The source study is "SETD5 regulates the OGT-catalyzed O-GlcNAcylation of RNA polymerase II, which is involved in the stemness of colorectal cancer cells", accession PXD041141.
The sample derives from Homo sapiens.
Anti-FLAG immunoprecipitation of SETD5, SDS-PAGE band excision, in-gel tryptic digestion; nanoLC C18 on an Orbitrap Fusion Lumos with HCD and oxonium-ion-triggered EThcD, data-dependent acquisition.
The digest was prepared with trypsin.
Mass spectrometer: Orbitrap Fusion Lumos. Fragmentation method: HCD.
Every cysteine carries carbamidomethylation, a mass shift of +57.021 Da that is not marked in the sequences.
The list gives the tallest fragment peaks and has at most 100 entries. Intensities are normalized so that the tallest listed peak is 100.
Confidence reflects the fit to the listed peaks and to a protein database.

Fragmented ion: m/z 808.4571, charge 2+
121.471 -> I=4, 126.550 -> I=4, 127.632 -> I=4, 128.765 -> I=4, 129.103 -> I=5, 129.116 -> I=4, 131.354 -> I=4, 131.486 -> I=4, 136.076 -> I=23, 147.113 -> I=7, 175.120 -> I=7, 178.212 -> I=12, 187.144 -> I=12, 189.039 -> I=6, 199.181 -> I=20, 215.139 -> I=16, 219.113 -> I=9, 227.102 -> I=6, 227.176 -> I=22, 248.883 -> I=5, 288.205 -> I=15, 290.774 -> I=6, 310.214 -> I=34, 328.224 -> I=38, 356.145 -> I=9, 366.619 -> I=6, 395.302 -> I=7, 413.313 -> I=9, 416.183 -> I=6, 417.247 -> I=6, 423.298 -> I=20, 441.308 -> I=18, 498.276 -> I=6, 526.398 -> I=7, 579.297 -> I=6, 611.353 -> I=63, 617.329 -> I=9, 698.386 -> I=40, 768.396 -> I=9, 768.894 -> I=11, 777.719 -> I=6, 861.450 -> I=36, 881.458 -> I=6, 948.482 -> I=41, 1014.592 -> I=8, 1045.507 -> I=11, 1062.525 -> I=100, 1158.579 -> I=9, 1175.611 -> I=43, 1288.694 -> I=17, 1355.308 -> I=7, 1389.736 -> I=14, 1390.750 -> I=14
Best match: LLTLLNSYSPPELR [0.99]
Mods: none
Monoisotopic mass: 1614.8981 Da
Precursor error: +1.0 ppm
Backbone bonds with an ion: 11 of 13
Protein match: Ubiquitin carboxyl-terminal hydrolase 34 (USP34, Q70CQ2)
Position in protein: 3034-3047
Organism: Homo sapiens
Precursor neutral mass: 1614.900 Da
Matched peaks:
y1	175.120
y2	288.205
y3	417.247
y5	611.353
y6	698.386
y7	861.450
y8	948.482
y9	1062.525
y10	1175.611
y11	1288.694
y12	1389.736
b2	227.176
b3	328.224
b4	441.308
y9-17	1045.507
y10-17	1158.579
b3-18	310.214
b4-18	423.298
a2	199.181
a4	413.313
internal LT-28	187.144
internal LT	215.139
internal PE	227.102
Imm-Y	136.076
y12 13C	1390.750